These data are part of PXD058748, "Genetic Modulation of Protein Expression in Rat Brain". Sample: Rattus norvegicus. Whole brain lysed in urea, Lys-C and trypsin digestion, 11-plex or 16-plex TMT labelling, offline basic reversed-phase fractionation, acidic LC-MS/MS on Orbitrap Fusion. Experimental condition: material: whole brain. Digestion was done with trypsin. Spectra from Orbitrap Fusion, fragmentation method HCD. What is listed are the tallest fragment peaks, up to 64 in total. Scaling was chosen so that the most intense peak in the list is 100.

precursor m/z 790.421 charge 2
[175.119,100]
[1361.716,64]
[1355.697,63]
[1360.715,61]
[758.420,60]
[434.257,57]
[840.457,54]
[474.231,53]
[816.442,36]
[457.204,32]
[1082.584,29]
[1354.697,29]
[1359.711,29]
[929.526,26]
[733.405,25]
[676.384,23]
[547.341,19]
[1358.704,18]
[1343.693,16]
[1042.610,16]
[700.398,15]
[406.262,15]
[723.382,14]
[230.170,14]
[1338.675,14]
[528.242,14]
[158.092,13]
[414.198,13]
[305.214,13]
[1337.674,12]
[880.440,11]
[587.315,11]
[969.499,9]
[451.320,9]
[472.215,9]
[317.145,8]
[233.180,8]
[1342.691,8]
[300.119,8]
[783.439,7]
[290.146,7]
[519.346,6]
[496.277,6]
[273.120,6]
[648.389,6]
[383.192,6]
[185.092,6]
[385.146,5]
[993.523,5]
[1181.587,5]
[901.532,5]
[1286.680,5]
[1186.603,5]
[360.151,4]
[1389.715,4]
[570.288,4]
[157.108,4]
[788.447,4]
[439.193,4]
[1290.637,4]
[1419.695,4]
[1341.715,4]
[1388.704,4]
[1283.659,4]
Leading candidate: [TMTpro]-ELEGM[Oxidation]LLPSDR
Probability: 0.99
Modifications: a TMTpro tag on the N-terminus and oxidation on M5
Share of listed intensity explained: 59%
Backbone bonds with an ion: 9 of 10
Stretches of unproven order: P8-S9
Ions assigned: 157.108 is y1-H2O, 158.092 is y1-NH3, 175.119 is y1, 273.120 is y2-NH3, 290.146 is y2, 300.119 is internal-PSD, 305.214 is cleaved tag, 360.151 is y3-NH3, 406.262 is a1, 434.257 is b1, 457.204 is y4-NH3, 474.231 is y4, 519.346 is a2, 547.341 is b2, 570.288 is y5-NH3, 587.315 is y5, 648.389 is a3, 676.384 is b3, 700.398 is y6, 733.405 is b4, 758.420 is p-CH4SO^2, 783.439 is y7-CH4SO, 816.442 is b5-CH4SO, 840.457 is y8-CH4SO, 880.440 is b5, 929.526 is b6-CH4SO, 969.499 is y9-CH4SO, 993.523 is b6, 1042.610 is b7-CH4SO, 1082.584 is y10-CH4SO, 1341.715 is b10-CH4SO